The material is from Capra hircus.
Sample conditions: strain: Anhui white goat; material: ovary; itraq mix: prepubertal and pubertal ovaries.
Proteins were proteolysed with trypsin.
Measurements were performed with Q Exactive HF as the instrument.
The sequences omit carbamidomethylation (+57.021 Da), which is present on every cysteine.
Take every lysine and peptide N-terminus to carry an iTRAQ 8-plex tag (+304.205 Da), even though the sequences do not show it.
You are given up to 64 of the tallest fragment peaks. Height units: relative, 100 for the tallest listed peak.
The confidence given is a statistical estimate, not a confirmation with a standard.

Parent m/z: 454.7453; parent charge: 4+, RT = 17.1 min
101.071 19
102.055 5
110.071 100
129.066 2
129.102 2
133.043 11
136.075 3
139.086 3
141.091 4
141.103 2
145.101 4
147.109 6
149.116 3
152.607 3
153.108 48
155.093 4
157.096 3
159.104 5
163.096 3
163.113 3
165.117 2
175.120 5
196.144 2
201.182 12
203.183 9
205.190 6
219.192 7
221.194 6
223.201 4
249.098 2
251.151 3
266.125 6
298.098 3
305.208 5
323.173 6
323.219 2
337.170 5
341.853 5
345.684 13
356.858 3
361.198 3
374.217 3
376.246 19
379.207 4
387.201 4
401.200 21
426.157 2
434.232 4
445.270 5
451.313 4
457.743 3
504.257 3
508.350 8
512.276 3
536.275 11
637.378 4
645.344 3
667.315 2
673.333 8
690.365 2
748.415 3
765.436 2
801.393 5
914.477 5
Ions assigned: {"451.31": "y1 +K", "637.38": "y3 +EG", "765.44": "y4 +Q", "376.25": "b1 +A", "536.28": "b2 +C", "673.33": "b3 +H", "337.17": "b3²⁺", "801.39": "b4 +Q", "401.20": "b4²⁺", "914.48": "b5 +L", "457.74": "b5²⁺", "748.42": "y4-NH3", "374.22": "y4-H2O²⁺", "645.34": "a3", "266.13": "HQ internal", "379.21": "HQL internal", "101.07": "immonium Q", "102.06": "immonium E", "110.07": "immonium H", "133.04": "immonium C(cam)", "305.21": "whole tag"}
Match: ACHQLHQEGK 99%
Modified residues: only the fixed ones; Chemical formula: C63[13C]14H126N24[15N]2O22S; Explained intensity: 52%; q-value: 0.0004; Neutral mass: 1814.952 Da; Residues whose order the peaks leave open: E8-G9